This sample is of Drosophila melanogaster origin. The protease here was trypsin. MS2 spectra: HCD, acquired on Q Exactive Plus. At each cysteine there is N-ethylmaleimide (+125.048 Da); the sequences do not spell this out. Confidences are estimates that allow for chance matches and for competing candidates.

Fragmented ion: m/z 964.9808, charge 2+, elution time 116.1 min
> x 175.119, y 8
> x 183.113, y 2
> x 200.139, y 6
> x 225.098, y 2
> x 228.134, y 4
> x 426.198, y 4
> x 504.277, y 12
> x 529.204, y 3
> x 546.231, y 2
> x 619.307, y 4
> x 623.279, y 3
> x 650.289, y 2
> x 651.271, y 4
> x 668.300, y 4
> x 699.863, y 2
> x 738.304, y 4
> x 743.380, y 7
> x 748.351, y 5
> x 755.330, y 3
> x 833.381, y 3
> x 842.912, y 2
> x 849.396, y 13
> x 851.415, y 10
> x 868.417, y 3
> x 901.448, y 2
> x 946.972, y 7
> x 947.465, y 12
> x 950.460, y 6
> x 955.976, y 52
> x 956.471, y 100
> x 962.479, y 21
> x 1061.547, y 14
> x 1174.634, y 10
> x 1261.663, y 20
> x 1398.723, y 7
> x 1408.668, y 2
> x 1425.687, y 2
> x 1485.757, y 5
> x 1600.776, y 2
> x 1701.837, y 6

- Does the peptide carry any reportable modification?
  No, nothing to report.

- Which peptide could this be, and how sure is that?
  - QVTDSHSLVLTEDSLER [confident, 99%]

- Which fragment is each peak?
  - y1, 175.12
- y4, 504.28
- y5, 619.31
- y6, 748.35
- y7, 849.40
- y8, 962.48
- y9, 1061.55
- y10, 1174.63
- y11, 1261.66
- y12, 1398.72
- y12++, 699.86
- y13, 1485.76
- y13++, 743.38
- y14, 1600.78
- y15, 1701.84
- y15++, 851.42
- b2, 228.13
- b6, 668.30
- b7, 755.33
- b8, 868.42
- b13, 1425.69
- y15-NH3++, 842.91
- b4-H2O, 426.20
- b6-H2O, 650.29
- b6-NH3, 651.27
- b7-NH3, 738.30
- b9-NH3, 950.46
- b13-NH3, 1408.67
- a2, 200.14
- precursor-H2O++, 955.98
- precursor-NH3++, 956.47
- int. SH, 225.10

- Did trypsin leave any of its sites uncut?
  None present.

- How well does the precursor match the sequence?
  Calculation gives m/z 964.9816, hence an error of -0.9 ppm.